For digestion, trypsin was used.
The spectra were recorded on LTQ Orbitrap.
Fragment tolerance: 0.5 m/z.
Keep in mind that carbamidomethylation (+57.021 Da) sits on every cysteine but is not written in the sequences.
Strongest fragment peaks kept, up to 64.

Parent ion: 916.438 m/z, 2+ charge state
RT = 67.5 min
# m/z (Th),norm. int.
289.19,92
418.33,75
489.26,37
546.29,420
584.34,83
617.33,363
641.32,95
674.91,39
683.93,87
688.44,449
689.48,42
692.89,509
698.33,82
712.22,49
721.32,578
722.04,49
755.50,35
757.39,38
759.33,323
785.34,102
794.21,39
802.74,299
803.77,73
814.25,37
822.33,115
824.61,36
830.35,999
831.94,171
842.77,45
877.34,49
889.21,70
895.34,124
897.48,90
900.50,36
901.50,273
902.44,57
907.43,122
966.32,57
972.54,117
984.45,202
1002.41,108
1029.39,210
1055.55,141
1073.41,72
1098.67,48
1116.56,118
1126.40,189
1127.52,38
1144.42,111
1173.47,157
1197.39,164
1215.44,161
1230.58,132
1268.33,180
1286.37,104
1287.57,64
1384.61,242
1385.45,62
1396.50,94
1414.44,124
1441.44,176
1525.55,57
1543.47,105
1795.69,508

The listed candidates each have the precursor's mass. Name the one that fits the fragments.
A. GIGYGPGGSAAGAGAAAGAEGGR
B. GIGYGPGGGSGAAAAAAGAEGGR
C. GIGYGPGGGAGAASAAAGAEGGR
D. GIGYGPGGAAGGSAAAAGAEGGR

Pick B, GIGYGPGGGSGAAAAAAGAEGGR. Compare the matched b and y ions: 21 for A, 27 for B, 22 for C and 23 for D.

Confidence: 99%
Interpreted peaks: y3 at 289.19; y4 at 418.33; y5 at 489.26; y6 at 546.29; b7-H2O at 584.34; y7 at 617.33; b8-H2O at 641.32; y18-H2O++ at 683.93; y8 at 688.44; y8 isotope at 689.48; y18++ at 692.89; b9-H2O at 698.33; y19-H2O++ at 712.22; y19++ at 721.32; y9 at 759.33; b10-H2O at 785.34; y20++ at 802.74; y21-H2O++ at 822.33; y10 at 830.35; y11 at 901.50; y11 isotope at 902.44; precursor-H2O++ at 907.43; y12 at 972.54; b13-H2O at 984.45; b13 at 1002.41; y13 at 1029.39; b14-H2O at 1055.55; b14 at 1073.41; y14-H2O at 1098.67; y14 at 1116.56; b15-H2O at 1126.40; b15-H2O isotope at 1127.52; b15 at 1144.42; y15 at 1173.47; b16-H2O at 1197.39; b16 at 1215.44; y16 at 1230.58; b17 at 1286.37; y18 at 1384.61; y18 isotope at 1385.45; b19-H2O at 1396.50; b19 at 1414.44; y19 at 1441.44; b20-H2O at 1525.55; b20 at 1543.47